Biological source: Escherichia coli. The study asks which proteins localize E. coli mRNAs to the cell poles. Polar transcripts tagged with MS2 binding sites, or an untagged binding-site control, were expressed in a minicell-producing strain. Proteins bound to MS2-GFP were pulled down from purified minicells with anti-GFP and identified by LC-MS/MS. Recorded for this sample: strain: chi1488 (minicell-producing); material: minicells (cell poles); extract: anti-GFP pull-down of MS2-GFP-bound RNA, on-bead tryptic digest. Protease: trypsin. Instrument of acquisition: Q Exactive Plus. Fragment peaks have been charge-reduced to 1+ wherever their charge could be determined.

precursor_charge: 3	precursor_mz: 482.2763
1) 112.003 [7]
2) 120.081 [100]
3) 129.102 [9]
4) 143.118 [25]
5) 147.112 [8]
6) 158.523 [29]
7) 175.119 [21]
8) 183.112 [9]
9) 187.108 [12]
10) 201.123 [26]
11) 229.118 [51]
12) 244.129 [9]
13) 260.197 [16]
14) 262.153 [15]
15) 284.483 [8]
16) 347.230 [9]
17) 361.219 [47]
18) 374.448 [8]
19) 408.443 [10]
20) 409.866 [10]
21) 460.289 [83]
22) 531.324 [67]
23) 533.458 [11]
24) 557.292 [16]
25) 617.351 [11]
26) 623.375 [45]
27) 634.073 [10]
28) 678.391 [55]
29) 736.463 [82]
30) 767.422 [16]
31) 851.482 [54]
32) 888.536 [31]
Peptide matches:
1) VDDKVPLFAVVSR (confident)
Elemental formula: C66H109N17O19 | Calculated monoisotopic mass: 1443.8086 Da | Error: -1.0 ppm | Share of listed intensity explained: 52% | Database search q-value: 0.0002 | From protein: Glycogen synthase (glgA, P0A6V0) | Measured neutral mass: 1443.807 Da
What each peak is: imm. F (120.081), y1 (175.119), a2 (187.108), int(DK) (244.129), y2 (262.153), y3 (361.219), y4 (460.289), y5 (531.324), b5 (557.292), y6 (678.391), b7 (767.422), y8 (888.536)